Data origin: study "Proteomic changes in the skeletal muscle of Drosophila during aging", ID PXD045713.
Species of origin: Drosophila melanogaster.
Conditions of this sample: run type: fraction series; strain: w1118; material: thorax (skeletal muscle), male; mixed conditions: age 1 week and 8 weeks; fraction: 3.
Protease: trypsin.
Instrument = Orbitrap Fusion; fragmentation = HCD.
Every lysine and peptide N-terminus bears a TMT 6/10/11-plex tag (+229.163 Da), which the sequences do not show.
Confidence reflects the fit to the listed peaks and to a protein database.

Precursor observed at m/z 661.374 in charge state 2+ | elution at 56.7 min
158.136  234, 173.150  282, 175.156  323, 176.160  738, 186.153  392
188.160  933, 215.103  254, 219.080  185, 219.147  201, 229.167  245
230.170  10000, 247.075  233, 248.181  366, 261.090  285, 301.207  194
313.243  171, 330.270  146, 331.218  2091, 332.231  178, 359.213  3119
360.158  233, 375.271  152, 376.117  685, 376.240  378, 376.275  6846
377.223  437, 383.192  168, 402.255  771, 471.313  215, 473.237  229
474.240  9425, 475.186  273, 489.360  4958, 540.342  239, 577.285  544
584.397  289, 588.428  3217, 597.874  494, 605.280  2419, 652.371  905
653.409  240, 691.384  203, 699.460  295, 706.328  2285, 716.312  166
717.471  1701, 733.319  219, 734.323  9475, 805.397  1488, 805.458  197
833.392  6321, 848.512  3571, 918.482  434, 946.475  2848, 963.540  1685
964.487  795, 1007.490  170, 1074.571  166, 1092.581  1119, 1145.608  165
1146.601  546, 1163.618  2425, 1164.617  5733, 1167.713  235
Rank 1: EDMEVLK (0.99)
Modifications: only the fixed ones
Elemental formula: C52[13C]8H102N10[15N]2O18S
Theoretical neutral mass: 1320.7365 Da
Share of listed intensity explained: 79%
Bond coverage: 6 of 6
Stretches of unproven order: none
Assigned peaks: 230.17 intact tag, 734.32 b4, 474.24 b2, 376.28 y1, 833.39 b5, 489.36 y2, 848.51 y5, 588.43 y3, 359.21 b1, 946.48 b6, 605.28 b3, 706.33 a4, 331.22 a1, 717.47 y4, 963.54 y6, 805.40 a5, 652.37 parent-H2O++, 376.12 DME internal, 577.29 a3, 918.48 a6, 699.46 y4-H2O, 261.09 ME internal, 475.19 DMEV internal, 247.08 DM internal, 360.16 MEV internal, 219.08 DM-CO internal, 716.31 b4-H2O